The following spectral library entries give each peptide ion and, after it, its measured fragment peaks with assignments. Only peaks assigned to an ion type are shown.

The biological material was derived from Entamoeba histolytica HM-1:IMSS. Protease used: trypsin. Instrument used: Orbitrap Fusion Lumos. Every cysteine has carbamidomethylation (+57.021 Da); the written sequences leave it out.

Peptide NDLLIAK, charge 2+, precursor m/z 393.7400
> 84.081 (0.269) = imm K-NH3
> 86.096 (1.000) = imm L/I
> 87.055 (0.153) = a1
> 88.039 (0.094) = imm D
> 129.102 (0.429) = y1-H2O
> 130.086 (0.212) = y1-NH3
> 147.113 (0.411) = y1
> 200.139 (0.039) = y2-H2O
> 202.082 (0.067) = a2
> 218.150 (0.227) = y2
> 230.077 (0.084) = b2
> 331.234 (0.139) = y3
> 343.161 (0.041) = b3
> 444.318 (0.195) = y4
> 557.401 (0.063) = y5
P(correct): 99%

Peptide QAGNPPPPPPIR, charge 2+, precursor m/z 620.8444
> 172.108 (0.112) = a2
> 175.119 (0.114) = y1
> 200.103 (0.149) = b2
> 338.711 (0.239) = y6^2
> 353.157 (0.218) = b4-H2O
> 354.140 (0.181) = b4-NH3
> 371.168 (0.149) = b4
> 387.237 (0.350) = y7^2
> 435.764 (0.526) = y8^2
> 451.194 (0.136) = b5-NH3
> 579.362 (0.135) = y5
> 611.837 (0.190) = p-H2O^2
> 676.413 (0.511) = y6
> 773.466 (0.746) = y7
> 870.519 (1.000) = y8
> 1041.581 (0.141) = y10
P(correct): 99%

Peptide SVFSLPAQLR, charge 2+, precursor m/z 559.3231
> 120.081 (0.677) = imm F
> 159.113 (0.474) = a2
> 173.128 (0.171) = int. SL-CO
> 175.119 (0.132) = y1
> 183.113 (0.039) = int. SL-H2O
> 187.108 (0.268) = b2
> 201.123 (0.084) = int. SL
> 207.113 (0.073) = int. FS-CO
> 217.098 (0.053) = int. FS-H2O
> 235.107 (0.087) = int. FS
> 288.203 (0.031) = y2
> 292.679 (0.079) = y5^2
> 297.156 (0.053) = int. PAQ
> 334.177 (0.053) = b3
> 349.221 (0.029) = y6^2
> 403.197 (0.090) = b4-H2O
> 410.241 (0.029) = int. LPAQ
> 487.297 (0.026) = y4
> 584.351 (1.000) = y5
> 697.438 (0.105) = y6
> 784.467 (0.276) = y7
> 931.535 (0.416) = y8
P(correct): 99%

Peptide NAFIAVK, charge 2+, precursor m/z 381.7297
> 84.081 (0.163) = imm K-NH3
> 86.096 (1.000) = imm L/I
> 87.055 (0.062) = a1
> 120.081 (0.238) = imm F
> 129.102 (0.200) = y1-H2O
> 130.086 (0.108) = y1-NH3
> 147.113 (0.184) = y1
> 158.092 (0.132) = a2
> 186.087 (0.044) = b2
> 246.182 (0.042) = y2
> 317.219 (0.097) = y3
> 332.197 (0.059) = int. AFI
> 430.302 (0.087) = y4
> 577.367 (0.057) = y5
> 648.407 (0.022) = y6
P(correct): 85%
Other contenders: ANFIAVK (15%)

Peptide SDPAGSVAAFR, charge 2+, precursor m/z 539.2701
> 120.081 (0.146) = imm F
> 175.071 (0.100) = a2
> 175.119 (0.108) = y1
> 203.067 (0.100) = b2
> 226.119 (0.097) = int. PAG
> 438.241 (0.543) = y9^2
> 464.262 (0.190) = y4
> 563.330 (0.165) = y5
> 650.365 (0.142) = y6
> 707.383 (1.000) = y7
> 778.420 (0.706) = y8
> 875.473 (0.294) = y9
P(correct): 99%

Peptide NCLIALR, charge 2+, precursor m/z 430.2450
> 133.043 (0.075) = imm C(cam)
> 158.092 (0.112) = y1-NH3
> 175.119 (0.413) = y1
> 247.086 (0.105) = a2
> 258.055 (0.069) = b2-NH3
> 271.176 (0.098) = y2-NH3
> 275.081 (0.371) = b2
> 288.203 (0.314) = y2
> 342.214 (0.065) = y3-NH3
> 359.240 (0.573) = y3
> 388.164 (0.123) = b3
> 472.324 (1.000) = y4
> 585.408 (0.932) = y5
> 745.437 (0.117) = y6
P(correct): 99%